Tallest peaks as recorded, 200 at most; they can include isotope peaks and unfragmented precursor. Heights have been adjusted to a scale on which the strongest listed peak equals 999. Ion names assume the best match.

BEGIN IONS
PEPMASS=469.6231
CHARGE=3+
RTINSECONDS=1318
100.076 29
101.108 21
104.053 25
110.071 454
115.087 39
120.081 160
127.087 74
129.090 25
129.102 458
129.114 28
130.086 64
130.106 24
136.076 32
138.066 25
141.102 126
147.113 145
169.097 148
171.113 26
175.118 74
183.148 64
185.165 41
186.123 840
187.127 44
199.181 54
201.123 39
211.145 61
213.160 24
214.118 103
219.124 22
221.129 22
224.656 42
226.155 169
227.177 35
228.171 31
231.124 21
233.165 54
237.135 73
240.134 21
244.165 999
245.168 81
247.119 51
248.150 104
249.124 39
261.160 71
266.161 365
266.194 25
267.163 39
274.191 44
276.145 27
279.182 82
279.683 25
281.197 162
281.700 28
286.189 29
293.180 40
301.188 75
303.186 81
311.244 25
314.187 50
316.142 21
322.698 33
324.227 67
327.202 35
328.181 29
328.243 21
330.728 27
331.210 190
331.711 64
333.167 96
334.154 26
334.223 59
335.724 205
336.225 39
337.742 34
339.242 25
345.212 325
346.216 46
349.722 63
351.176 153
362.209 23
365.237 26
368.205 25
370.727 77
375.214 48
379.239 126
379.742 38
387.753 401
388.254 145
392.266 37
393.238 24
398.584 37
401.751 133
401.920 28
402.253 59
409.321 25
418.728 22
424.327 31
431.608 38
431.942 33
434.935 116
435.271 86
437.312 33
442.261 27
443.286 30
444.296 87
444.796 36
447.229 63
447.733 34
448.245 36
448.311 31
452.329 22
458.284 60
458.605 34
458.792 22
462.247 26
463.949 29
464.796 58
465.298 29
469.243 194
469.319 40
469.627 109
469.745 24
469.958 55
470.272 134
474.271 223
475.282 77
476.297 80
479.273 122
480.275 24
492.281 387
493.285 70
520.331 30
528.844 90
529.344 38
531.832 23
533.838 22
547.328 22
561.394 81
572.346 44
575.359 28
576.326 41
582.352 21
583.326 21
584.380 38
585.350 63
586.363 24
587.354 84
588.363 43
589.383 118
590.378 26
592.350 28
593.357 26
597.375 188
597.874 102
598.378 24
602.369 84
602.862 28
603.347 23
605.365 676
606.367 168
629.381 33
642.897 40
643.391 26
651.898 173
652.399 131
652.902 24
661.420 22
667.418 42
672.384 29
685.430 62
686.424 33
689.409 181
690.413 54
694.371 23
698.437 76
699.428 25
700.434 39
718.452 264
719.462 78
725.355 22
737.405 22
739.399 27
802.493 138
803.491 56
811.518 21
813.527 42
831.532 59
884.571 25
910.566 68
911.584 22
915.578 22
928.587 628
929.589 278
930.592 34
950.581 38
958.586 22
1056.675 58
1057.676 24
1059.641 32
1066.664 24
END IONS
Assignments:
* 147.113 = y1
* 244.165 = y2
* 345.212 = y3
* 492.281 = y4
* 605.365 = y5
* 303.186 = y5++
* 718.452 = y6
* 831.532 = y7
* 928.587 = y8
* 464.796 = y8++
* 1056.675 = y9
* 528.844 = y9++
* 597.375 = y10++
* 398.584 = y10+++
* 431.608 = y11+++
* 214.118 = b2
* 351.176 = b3
* 479.273 = b4
* 576.326 = b5
* 689.409 = b6
* 802.493 = b7
* 401.751 = b7++
* 915.578 = b8
* 582.352 = b10++
* 129.102 = y1-H2O
* 130.086 = y1-NH3
* 226.155 = y2-H2O
* 327.202 = y3-H2O
* 474.271 = y4-H2O
* 587.354 = y5-H2O
* 700.434 = y6-H2O
* 813.527 = y7-H2O
* 520.331 = y9-NH3++
* 333.167 = b3-H2O
* 334.154 = b3-NH3
* 462.247 = b4-NH3
* 672.384 = b6-NH3
* 393.238 = b7-NH3++
* 186.123 = a2
* 463.949 = p-NH3+++
* 183.148 = int PL-CO
* 199.181 = int LI-CO
* 211.145 = int PL
* 221.129 = int FT-CO
* 227.177 = int LI
* 233.165 = int IF-CO
* 237.135 = int VH
* 249.124 = int FT
* 261.160 = int IF
* 266.161 = int HK
* 324.227 = int PLI
* 362.209 = int IFT
* 437.312 = int PLII
* 476.297 = int HKPL
* 584.380 = int PLIIF
* 685.430 = int PLIIFT
* 101.108 = Imm-K
* 110.071 = Imm-H
* 120.081 = Imm-F
* 130.106 = y1-H2O iso1
* 187.127 = a2 iso1
* 245.168 = y2 iso1
* 267.163 = int HK iso1
* 346.216 = y3 iso1
* 402.253 = b7++ iso1
* 431.942 = y11+++ iso1
* 465.298 = y8++ iso1
* 480.275 = b4 iso1
* 493.285 = y4 iso1
* 529.344 = y9++ iso1
* 588.363 = y5-H2O iso1
* 597.874 = y10++ iso1
* 598.378 = y10++ iso2
* 606.367 = y5 iso1
* 690.413 = b6 iso1
* 803.491 = b7 iso1
* 929.589 = y8 iso1
* 930.592 = y8 iso2
* 1057.676 = y9 iso1
Rank 1: NVHKPLIIFTPK, probability 99%
Elemental formula: C68H111N17O15; Calculated monoisotopic mass: 1405.8446 Da; Explained intensity: 61%; Protein's organism: Akkermansia muciniphila; Precursor neutral mass: 1405.847 Da

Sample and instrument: The sample originates from Akkermansia muciniphila ATCC BAA-835. Sample conditions: strain: MucT (ATCC BAA-835); material: cells; medium: basal medium; treatment: vehicle control; time: 21 h. For digestion, trypsin was used. MS/MS on Orbitrap Exploris 480, fragmentation by HCD.